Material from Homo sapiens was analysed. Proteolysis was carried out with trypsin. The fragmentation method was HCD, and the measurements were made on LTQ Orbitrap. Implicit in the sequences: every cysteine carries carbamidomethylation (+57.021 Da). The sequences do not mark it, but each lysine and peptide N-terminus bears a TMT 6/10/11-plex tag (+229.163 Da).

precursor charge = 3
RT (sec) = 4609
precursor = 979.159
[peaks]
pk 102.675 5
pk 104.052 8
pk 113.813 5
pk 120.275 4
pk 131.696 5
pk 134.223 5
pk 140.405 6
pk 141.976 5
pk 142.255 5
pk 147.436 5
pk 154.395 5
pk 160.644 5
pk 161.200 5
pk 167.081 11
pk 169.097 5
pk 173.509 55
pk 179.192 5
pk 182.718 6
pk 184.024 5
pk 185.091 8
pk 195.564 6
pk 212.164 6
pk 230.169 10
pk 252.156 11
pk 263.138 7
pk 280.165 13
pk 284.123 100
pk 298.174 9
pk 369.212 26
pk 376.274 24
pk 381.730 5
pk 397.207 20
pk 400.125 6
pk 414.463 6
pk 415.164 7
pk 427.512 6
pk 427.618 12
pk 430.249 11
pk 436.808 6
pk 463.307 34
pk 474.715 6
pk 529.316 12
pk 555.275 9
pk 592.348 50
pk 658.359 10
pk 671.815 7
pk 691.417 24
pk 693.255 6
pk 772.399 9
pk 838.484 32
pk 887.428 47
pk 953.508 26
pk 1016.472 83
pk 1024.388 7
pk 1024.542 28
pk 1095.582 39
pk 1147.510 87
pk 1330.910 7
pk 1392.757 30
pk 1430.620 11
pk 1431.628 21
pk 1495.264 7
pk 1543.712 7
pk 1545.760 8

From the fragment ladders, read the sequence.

The precursor is at m/z 979.159, its charge is 3+, and its neutral mass is 2934.455 Da.

y ions read from the C-terminal end; the starting point is water plus a proton (19.018):
y1 376.274: +357.256 = K(+229.16)
y2 463.307: +87.033 = S
y3 592.348: +129.041 = E
y4 691.417: +99.069 = V
y5 838.484: +147.067 = F
y6 953.508: +115.024 = D
y7 1024.542: +71.034 = A
y8 1095.582: +71.040 = A
y ion 1392.757: +297.175 = unidentified residues
Delta mass, final y ion to intact peptide (MH+): 1542.71 = unidentified residues

b series from the N-terminal end, starting value H+ (1.007):
b2 430.249: +429.242 = possibly A + E, after taking off the terminal +229.16 (order not shown)
b3 529.316: +99.067 = V
b4 658.359: +129.043 = E
b5 772.399: +114.040 = N
b6 887.428: +115.029 = D
b7 1016.472: +129.044 = E
b8 1147.510: +131.038 = M
b ion 1430.620: +283.110 = unidentified residues
b ion 1543.712: +113.092 = L/I

Sequence with mass gaps: [429.242 Da]VENDEM[283.110 Da]L[297.175 Da]AADFVESK. I and L are not distinguished.

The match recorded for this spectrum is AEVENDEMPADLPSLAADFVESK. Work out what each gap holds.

429.242: (+229.16)-AE, 429.243 by calculation
283.110: PAD, 283.117 by calculation
297.175: PSL, 297.169 by calculation
The peptide's calculated mass is 2934.457 Da.

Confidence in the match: confident
Assignments: 376.274 -> y1; 463.307 -> y2; 592.348 -> y3; 691.417 -> y4; 838.484 -> y5; 953.508 -> y6; 1024.542 -> y7; 1095.582 -> y8; 1392.757 -> y11; 430.249 -> b2; 529.316 -> b3; 658.359 -> b4; 772.399 -> b5; 887.428 -> b6; 1016.472 -> b7; 1147.510 -> b8; 1430.620 -> b11; 1543.712 -> b12; 167.081 -> internal PS-H2O; 169.097 -> internal PA; 185.091 -> internal PS; 280.165 -> internal LPS-H2O; 284.123 -> internal PAD; 298.174 -> internal LPS; 369.212 -> internal PSLA; 397.207 -> internal PADL; 415.164 -> internal MPAD; 555.275 -> internal PSLAAD; 104.052 -> M immonium; 230.169 -> whole tag